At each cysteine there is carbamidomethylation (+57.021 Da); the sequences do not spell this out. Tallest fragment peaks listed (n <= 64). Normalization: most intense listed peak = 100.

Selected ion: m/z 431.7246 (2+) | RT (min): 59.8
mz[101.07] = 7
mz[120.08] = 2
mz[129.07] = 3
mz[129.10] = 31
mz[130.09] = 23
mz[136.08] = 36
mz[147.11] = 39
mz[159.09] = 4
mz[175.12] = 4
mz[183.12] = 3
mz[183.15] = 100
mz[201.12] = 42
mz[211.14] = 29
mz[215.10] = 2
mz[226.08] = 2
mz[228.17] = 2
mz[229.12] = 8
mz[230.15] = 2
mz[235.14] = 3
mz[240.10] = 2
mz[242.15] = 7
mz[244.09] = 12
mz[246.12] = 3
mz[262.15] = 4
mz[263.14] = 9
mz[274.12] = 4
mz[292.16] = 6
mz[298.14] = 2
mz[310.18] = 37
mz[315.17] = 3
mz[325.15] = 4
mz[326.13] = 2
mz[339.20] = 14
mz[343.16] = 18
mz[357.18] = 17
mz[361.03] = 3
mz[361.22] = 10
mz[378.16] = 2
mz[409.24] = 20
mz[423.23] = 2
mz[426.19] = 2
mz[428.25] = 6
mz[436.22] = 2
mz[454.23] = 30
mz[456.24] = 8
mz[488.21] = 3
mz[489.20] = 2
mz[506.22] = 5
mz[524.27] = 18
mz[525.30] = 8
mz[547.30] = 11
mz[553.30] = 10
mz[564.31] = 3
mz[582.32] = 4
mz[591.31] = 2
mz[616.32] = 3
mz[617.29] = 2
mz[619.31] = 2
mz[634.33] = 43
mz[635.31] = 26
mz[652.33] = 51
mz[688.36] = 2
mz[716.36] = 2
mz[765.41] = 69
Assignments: 175.12 (y1+ +R); 262.15 (y2+ +S); 361.22 (y3+ +V); 547.30 (y4+ +W); 634.33 (y5+ +S); 229.12 (b2+ +DL); 616.32 (y5-H2O+); 298.14 (b3-H2O+); 201.12 (a2+); 159.09 (imm W)
Ranked matches:
1) DLSWVSR, probability 0.98
PTMs: none; Chemical formula: C38H59N11O12; Monoisotopic mass: 861.4345 Da; Matched intensity: 15%; Bonds covered: 5 of 6; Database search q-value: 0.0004; Order not fixed by the main ion series: D1-L2

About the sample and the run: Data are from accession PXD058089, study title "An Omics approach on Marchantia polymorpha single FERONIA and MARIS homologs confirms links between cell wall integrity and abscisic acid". The sample was taken from Marchantia polymorpha. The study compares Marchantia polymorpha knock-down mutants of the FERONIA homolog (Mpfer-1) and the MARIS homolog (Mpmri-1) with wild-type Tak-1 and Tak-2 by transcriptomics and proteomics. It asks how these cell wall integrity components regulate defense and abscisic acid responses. Sample conditions: run type: fraction series; material: thallus with rhizoids; pooled conditions: Tak-1, Tak-2, Mpfer-1, Mpmri-1; extract: strong cation exchange fractionation; fraction: SCX fraction 6. The protease here was trypsin. Measured on Q Exactive Plus (HCD).